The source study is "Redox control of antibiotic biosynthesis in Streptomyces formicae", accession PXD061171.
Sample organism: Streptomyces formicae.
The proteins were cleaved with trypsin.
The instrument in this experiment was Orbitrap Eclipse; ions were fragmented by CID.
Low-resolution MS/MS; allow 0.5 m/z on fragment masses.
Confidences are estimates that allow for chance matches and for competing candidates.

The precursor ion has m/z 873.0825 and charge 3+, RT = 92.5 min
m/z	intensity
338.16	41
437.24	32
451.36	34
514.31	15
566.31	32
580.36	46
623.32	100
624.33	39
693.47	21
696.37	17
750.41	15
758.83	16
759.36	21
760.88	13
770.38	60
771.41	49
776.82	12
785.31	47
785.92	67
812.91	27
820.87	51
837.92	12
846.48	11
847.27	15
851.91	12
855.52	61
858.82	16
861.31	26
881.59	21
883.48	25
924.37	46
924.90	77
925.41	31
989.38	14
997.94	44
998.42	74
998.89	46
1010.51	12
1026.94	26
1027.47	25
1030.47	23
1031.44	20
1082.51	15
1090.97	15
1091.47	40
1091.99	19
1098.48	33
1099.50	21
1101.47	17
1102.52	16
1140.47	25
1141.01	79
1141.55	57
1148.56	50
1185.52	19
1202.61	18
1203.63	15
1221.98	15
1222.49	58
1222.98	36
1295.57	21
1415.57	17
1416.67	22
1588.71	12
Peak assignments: 338.16 y2+, 437.24 y3+, 566.31 y4+, 623.32 y5+, 770.38 y6+, 883.48 y7+, 1030.47 y8+, 1101.47 y9+, 1202.61 y10+, 696.37 b3+, 1027.47 b6+, 514.31 b6++, 1098.48 b7+, 1185.52 b8+, 1415.57 b10+, 758.83 b11++, 924.90 b14++, 998.42 b15++, 1026.94 b16++, 1091.47 b17++, 1141.01 b18++, 1222.49 b19++, 785.31 b12-H2O++, 858.82 b13-H2O++, 624.33 y5+ 13C, 1099.50 b7+ 13C, 1203.63 y10+ 13C
Leading candidate: [+304.2071]-YDLSEDASTETAM[+15.9949]IFGEVYR 0.99
Mods: a TMTpro tag on the N-terminus and oxidation on M13
Theoretical neutral mass: 2616.2226 Da
Error: +1.2 ppm
Bonds covered: 14 of 19
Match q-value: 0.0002
Protein match: Tellurium resistance protein TerD (KY5_2443c, A0A291Q6W0)
Position in protein: 142-161
Protein's organism: Streptomyces formicae
Order not shown by the fragments: Y1-L3, S4-D6, T9-E10